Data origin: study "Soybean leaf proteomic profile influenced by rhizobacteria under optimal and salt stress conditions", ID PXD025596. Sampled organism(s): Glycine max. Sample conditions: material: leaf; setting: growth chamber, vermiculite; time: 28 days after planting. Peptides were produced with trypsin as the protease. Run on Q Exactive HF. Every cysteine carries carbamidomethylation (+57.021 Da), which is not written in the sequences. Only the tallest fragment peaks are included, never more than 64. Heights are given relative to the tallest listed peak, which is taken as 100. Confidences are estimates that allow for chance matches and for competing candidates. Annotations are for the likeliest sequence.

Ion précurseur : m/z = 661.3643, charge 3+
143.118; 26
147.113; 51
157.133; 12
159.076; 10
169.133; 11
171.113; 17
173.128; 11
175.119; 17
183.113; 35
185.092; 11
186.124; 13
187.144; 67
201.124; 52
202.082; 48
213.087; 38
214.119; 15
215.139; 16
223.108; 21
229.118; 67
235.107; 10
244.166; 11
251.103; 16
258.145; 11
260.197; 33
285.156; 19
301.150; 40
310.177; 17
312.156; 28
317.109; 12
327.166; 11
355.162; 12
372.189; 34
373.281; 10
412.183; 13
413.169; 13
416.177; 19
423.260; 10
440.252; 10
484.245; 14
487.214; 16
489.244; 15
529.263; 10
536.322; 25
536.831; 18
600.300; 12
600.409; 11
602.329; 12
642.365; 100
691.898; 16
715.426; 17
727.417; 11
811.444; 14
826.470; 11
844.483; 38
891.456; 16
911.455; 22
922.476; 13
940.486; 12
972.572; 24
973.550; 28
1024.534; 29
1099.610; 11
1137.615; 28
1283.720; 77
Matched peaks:
147.113 y1
260.197 y2
373.281 y3
187.144 y3(2+)
600.409 y5
844.483 y7
972.572 y8
536.322 y9(2+)
1283.720 y11
642.365 y11(2+)
691.898 y12(2+)
727.417 y13(2+)
229.118 b2
529.263 b5
600.300 b6
911.455 b9
826.470 y7-18
412.183 b4-18
413.169 b4-17
201.124 a2
143.118 internal VA-28
171.113 internal VA
185.092 internal PD-28
186.124 internal NV-28
202.082 internal SN
213.087 internal PD
214.119 internal NV
258.145 internal KE
285.156 internal NVA
301.150 internal SNV
312.156 internal VPD
317.109 internal DSN
372.189 internal SNVA
416.177 internal DSNV
440.252 internal PDVK
Proposed sequence: LDSNVAVPDVKEDQVLIK (very high, 99%)
Modified residues: none | Molecular formula: C87H148N22O30 | Monoisotopic mass: 1981.0732 Da | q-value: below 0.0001 | Precursor neutral mass: 1981.071 Da | Residues the ladder does not order: L1-D2, S3-V5, P8-D9, E12-D13, Q14-V15